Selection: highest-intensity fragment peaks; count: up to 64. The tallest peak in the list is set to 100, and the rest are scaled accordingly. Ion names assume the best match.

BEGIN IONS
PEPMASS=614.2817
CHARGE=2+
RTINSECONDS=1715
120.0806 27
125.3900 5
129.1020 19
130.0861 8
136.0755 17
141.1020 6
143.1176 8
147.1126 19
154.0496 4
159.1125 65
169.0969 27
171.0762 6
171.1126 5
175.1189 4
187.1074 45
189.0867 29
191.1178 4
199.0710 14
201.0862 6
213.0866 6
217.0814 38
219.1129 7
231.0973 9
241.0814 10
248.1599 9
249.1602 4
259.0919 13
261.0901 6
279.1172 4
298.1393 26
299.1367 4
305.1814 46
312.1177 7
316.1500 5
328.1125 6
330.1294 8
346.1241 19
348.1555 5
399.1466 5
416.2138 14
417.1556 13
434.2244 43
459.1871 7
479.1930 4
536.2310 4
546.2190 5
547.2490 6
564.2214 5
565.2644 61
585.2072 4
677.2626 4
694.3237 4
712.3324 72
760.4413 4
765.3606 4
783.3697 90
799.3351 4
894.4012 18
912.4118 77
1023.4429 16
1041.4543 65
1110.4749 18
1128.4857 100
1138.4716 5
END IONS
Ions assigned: y1 +K = 147.1126 | y2 +T = 248.1599 | y3 +G = 305.1814 | y4 +E = 434.2244 | y5 +M = 565.2644 | y6 +F = 712.3324 | y7 +A = 783.3697 | y8 +E = 912.4118 | y9 +E = 1041.4543 | y10 +S = 1128.4857 | b2 +VS = 187.1074 | b3 +E = 316.1500 | y1-H2O = 129.1020 | y1-NH3 = 130.0861 | y4-H2O = 416.2138 | y5-H2O = 547.2490 | y6-H2O = 694.3237 | y6-NH3++ = 348.1555 | y7-H2O = 765.3606 | y8-H2O = 894.4012 | y9-H2O = 1023.4429 | y10-H2O = 1110.4749 | b2-H2O = 169.0969 | b3-H2O = 298.1393 | a2 = 159.1125 | int(SE-CO) = 189.0867 | int(AF-CO) = 191.1178 | int(SE-H2O) = 199.0710 | int(EA) = 201.0862 | int(SE) = 217.0814 | int(AF) = 219.1129 | int(EE-CO) = 231.0973 | int(EE-H2O) = 241.0814 | int(EE) = 259.0919 | int(ME) = 261.0901 | int(FM) = 279.1172 | int(EEA-H2O) = 312.1177 | int(SEE-H2O) = 328.1125 | int(EEA) = 330.1294 | int(SEE) = 346.1241 | int(EAFM) = 479.1930 | F immonium = 120.0806
What it could be:
- VSEEAFMEGTK - 99%
Chemical formula: C52H82N12O20S
Error: -0.0 ppm
Explained intensity: 89%
Cleavages seen: 10 of 10
Stretches of unproven order: none

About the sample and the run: Proteolytic enzyme: trypsin. Instrument and fragmentation method: Q Exactive HF, HCD.